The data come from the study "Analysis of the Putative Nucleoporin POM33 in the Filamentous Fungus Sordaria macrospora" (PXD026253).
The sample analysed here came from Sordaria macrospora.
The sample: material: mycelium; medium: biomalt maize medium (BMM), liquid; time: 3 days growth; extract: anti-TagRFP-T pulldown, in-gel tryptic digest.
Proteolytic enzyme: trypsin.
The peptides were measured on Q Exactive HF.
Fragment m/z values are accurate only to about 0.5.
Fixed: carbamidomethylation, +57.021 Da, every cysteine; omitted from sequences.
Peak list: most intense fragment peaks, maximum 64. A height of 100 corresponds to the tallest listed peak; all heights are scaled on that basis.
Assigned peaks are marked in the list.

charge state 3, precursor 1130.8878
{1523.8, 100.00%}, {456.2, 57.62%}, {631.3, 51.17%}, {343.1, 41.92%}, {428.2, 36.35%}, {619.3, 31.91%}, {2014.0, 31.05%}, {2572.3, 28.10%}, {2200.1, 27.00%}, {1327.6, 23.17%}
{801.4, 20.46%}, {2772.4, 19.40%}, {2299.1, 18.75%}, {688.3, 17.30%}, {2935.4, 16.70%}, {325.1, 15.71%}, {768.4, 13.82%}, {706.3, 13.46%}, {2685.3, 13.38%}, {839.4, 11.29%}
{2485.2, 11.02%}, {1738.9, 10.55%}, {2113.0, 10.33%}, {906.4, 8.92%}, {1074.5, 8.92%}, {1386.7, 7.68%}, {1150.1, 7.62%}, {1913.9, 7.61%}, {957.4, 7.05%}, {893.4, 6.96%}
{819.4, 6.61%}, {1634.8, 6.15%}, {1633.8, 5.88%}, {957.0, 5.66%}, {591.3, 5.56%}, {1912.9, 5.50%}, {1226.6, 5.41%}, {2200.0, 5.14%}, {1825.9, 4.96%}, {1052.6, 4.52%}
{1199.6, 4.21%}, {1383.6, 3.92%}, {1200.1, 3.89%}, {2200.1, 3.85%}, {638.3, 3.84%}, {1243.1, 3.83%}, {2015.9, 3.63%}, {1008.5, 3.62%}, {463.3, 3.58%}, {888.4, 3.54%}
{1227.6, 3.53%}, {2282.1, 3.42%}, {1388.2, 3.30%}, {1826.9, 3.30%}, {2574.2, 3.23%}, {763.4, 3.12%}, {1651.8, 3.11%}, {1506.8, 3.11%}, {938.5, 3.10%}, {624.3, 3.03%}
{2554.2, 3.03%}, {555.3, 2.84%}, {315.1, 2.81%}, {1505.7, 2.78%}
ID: no confident match
Precursor neutral mass: 3389.642 Da